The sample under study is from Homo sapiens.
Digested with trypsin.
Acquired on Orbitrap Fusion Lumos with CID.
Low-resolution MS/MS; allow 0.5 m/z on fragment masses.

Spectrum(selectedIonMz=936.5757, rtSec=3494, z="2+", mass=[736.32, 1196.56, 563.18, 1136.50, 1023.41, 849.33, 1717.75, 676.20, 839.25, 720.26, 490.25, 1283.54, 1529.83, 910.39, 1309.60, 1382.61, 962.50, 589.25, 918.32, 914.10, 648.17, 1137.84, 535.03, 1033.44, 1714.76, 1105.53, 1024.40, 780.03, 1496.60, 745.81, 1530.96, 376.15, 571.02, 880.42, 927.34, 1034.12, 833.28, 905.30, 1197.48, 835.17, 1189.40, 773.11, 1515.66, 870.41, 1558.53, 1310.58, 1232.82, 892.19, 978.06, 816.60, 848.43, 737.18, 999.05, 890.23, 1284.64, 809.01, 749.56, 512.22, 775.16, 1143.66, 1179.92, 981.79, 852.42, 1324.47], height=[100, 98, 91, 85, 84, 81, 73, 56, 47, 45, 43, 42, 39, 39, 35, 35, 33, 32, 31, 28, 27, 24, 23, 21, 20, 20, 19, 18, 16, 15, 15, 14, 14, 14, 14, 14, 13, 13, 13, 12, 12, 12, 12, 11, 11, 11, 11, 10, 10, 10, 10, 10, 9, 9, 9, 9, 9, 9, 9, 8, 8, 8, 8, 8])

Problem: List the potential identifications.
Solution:
1) [TMT6plex]-IGYIYALLFVNK[TMT6plex] (prob. 99%)

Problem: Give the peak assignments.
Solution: {"376.15": "y1", "490.25": "y2", "535.03": "a3", "563.18": "b3", "589.25": "y3", "648.17": "a4", "676.20": "b4", "736.32": "y4", "737.18": "y4 M+1", "839.25": "b5", "849.33": "y5", "910.39": "b6", "927.34": "parent-H2O 2+", "962.50": "y6", "1023.41": "b7", "1024.40": "b7 M+1", "1033.44": "y7", "1136.50": "b8", "1196.56": "y8", "1197.48": "y8 M+1", "1283.54": "b9", "1284.64": "b9 M+1", "1309.60": "y9", "1310.58": "y9 M+1", "1382.61": "b10", "1496.60": "b11", "1529.83": "y11", "1530.96": "y11 M+1"}